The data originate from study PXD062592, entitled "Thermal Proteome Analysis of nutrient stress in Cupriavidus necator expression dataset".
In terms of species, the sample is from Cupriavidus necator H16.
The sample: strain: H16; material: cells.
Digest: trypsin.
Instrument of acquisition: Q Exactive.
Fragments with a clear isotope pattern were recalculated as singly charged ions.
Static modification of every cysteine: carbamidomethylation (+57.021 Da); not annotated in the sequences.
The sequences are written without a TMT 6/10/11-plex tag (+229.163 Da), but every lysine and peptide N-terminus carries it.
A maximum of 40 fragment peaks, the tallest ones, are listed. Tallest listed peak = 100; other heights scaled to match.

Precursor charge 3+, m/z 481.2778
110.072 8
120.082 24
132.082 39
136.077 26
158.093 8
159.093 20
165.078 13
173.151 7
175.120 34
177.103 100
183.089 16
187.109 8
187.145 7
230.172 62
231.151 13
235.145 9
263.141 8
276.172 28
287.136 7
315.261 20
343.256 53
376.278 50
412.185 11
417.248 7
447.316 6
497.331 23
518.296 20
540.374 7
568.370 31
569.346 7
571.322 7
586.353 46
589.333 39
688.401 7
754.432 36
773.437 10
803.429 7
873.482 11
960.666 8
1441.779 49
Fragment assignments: 158.093: y1-17 | 175.120: y1 | 230.172: intact tag | 287.136: y2-17 | 315.261: a1 | 343.256: b1 | 412.185: int(PGAAD) | 417.248: y3 | 497.331: b3 | 518.296: y4 | 540.374: a4 | 568.370: b4 | 571.322: y5-18 | 589.333: y5 | 688.401: y6 | 754.432: b6 | 803.429: y7
Matches: {"IPGAADVATLER": "99%"}
Calculated monoisotopic mass: 1440.8139 Da
Precursor mass error: -1.6 ppm
Bond coverage: 9 of 11
Protein match: Thiol:disulfide interchange protein (H16_A3331, Q0K6H1)
Protein positions: 234-245
Species: Cupriavidus necator
Residues the ladder does not order: P2-G3, L10-E11